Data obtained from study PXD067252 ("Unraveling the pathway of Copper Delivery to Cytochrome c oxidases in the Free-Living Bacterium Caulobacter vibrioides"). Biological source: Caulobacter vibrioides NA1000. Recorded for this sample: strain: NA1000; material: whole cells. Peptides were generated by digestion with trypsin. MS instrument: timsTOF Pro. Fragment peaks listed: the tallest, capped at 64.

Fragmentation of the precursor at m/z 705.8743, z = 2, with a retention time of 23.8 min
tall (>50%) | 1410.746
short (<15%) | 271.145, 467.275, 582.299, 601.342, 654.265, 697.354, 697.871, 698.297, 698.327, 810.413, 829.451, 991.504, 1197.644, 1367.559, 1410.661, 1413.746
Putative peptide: NRPVDLDQGLQR
Posterior probability: 0.90
Modified residues: none
Molecular formula: C58H99N21O20
Precursor error: -2.5 ppm
Explained intensity: 81%
Backbone bonds with an ion: 3 of 11
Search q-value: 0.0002
Source protein: Translocation and assembly module TamB C-terminal domain-containing protein (CCNA_01676, A0A0H3C8I6)
Position in protein: 1125-1136
Marked peaks:
1410.746: prec
601.342: y(5)
810.413: b(7)
582.299: b(5)
697.354: prec-NH3²⁺
829.451: y(7)
467.275: b(4)